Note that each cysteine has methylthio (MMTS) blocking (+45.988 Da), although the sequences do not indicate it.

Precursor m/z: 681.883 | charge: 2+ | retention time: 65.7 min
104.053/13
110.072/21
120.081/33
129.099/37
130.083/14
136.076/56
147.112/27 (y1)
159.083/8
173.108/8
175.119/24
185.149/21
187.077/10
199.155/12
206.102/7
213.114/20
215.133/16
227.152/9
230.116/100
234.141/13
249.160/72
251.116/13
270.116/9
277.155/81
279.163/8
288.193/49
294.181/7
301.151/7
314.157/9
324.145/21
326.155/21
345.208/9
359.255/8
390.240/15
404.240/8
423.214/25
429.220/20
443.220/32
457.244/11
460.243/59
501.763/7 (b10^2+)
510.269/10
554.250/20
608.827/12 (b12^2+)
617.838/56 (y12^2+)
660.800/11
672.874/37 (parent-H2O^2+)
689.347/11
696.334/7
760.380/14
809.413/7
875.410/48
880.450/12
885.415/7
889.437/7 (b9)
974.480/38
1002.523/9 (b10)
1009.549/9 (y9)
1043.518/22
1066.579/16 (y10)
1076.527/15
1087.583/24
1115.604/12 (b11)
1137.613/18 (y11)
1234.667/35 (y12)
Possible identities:
* KPAGPSVTELITK, carrying a sodium ion in place of a proton (+21.982 Da) at an undetermined site - 0.90

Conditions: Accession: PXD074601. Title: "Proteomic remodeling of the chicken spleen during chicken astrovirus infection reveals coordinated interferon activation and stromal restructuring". The analysed material came from Gallus gallus. Sample conditions: strain: specific-pathogen-free White Leghorn; material: spleen; time: 4 days post-infection. The digest was prepared with trypsin. These spectra were measured on Q Exactive.